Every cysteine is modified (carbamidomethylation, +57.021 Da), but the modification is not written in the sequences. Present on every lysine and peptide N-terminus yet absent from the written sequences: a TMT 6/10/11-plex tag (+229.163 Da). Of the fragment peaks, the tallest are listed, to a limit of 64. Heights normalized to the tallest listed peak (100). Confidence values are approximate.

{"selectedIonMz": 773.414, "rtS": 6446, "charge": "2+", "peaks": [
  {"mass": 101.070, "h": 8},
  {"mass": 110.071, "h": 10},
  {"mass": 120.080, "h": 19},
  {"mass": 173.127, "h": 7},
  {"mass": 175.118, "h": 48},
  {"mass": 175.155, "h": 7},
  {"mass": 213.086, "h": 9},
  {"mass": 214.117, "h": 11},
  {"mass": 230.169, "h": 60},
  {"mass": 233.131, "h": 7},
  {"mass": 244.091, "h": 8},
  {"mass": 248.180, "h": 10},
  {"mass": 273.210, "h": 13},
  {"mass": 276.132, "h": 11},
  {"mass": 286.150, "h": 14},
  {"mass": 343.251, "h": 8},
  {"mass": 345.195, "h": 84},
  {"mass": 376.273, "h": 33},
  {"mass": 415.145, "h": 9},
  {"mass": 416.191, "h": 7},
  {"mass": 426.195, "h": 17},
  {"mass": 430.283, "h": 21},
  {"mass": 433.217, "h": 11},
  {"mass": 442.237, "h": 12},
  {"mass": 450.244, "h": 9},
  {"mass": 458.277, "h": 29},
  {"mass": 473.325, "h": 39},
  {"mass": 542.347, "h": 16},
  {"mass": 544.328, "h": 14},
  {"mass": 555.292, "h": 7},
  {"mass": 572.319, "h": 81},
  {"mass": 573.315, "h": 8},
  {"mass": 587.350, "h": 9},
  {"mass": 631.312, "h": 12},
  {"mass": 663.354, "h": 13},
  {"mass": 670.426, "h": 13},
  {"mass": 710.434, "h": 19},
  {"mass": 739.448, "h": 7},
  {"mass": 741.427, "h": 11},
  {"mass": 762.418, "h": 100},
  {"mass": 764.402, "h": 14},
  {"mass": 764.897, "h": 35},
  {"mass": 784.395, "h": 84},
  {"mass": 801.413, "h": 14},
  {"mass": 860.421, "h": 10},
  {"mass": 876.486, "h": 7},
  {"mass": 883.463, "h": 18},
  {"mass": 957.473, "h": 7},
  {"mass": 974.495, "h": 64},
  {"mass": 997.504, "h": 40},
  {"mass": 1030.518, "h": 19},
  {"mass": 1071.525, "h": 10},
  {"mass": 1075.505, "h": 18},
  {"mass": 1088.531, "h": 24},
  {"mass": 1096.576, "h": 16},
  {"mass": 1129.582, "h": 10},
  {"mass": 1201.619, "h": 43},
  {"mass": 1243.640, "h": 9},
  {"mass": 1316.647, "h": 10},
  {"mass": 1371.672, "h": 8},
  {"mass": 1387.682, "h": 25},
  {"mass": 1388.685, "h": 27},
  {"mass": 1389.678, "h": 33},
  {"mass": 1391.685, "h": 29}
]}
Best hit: DLNPDVNVFQR
Match probability: 0.99
PTMs: only the fixed ones
Formula: C65[13C]4H109N18[15N]O21
Explained intensity: 66%
Bonds covered: 9 of 10
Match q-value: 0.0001
Source protein: V-type proton ATPase subunit a (ATP6V0A1, A0ABI7X4V1)
Protein positions: 39-49
Precursor neutral mass: 1544.813 Da
Order taken from the database: P4-D5
Matched peaks:
175.118 → y1
450.244 → y3
663.354 → y5
762.418 → y6
974.495 → y8
1088.531 → y9
1201.619 → y10
345.195 → b1
458.277 → b2
572.319 → b3
784.395 → b5
883.463 → b6
997.504 → b7
1096.576 → b8
1243.640 → b9
286.150 → y2-NH3
433.217 → y3-NH3
860.421 → y7-NH3
957.473 → y8-NH3
555.292 → b3-NH3
430.283 → a2
544.328 → a3
764.402 → prec-H2O^2
764.897 → prec-NH3^2
213.086 → internal-PD
214.117 → internal-VN
276.132 → internal-FQ
426.195 → internal-NPDV
101.070 → immonium Q
120.080 → immonium F
230.169 → whole tag

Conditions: Species sampled: Felis catus. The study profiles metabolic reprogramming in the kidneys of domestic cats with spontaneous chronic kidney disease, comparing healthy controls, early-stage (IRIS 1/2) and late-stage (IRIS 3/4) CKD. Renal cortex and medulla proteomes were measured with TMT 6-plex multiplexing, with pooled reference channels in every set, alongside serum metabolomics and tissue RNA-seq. Proteins were proteolysed with trypsin. The mass spectrometer used for acquisition was Orbitrap Fusion Lumos.